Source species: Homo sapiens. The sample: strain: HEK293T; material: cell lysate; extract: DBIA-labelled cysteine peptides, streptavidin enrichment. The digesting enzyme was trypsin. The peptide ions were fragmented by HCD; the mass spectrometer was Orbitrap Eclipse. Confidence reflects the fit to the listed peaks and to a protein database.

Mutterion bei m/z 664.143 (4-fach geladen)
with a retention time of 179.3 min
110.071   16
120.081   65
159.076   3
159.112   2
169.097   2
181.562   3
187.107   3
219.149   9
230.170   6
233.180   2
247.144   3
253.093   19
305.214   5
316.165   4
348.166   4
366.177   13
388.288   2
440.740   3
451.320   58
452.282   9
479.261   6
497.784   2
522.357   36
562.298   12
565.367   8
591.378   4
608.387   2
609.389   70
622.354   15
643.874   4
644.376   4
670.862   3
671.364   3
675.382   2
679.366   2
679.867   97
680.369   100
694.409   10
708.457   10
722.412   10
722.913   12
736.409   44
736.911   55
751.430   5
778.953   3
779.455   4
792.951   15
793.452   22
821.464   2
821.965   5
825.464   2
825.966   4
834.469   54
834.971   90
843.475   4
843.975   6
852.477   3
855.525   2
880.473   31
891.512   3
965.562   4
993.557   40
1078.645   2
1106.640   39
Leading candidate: (tmtpro)-FLEGELIHDLLTIFVSAK(tmtpro) (0.99)
Elemental formula: C113[13C]14H203N23[15N]4O33; Calculated monoisotopic mass: 2652.5388 Da; Explained intensity: 91%; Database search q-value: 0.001; Precursor neutral mass: 2652.543 Da; Order not fixed by the main ion series: none
Assigned peaks: 680.369 b_9^2 isotope, 679.867 b_9^2, 834.971 b_12-H2O^2 isotope, 609.389 y_3, 120.081 imm F, 451.320 y_1, 736.911 b_10^2 isotope, 834.469 b_12-H2O^2, 736.409 b_10^2, 993.557 b_6, 1106.640 b_7, 522.357 y_2, 880.473 b_5, 793.452 b_11^2 isotope, 253.093 internal HD, 110.071 imm H, 622.354 b_8^2, 792.951 b_11^2, 366.177 internal IHD, 708.457 y_4, 694.409 b_3, 219.149 internal FV-CO, 452.282 b_1, 565.367 b_2, 479.261 internal LIHD, 843.975 b_12^2 isotope, 751.430 b_4, 305.214 tag ion, 591.378 y_3-H2O, 843.475 b_12^2, 965.562 a_6, 159.076 internal SA, 187.107 internal VS, 852.477 a_5, 671.364 b_9-H2O^2 isotope, 670.862 b_9-H2O^2, 247.144 internal FV, 855.525 y_5, 1078.645 a_7, 169.097 internal VS-H2O, 159.112 internal VS-CO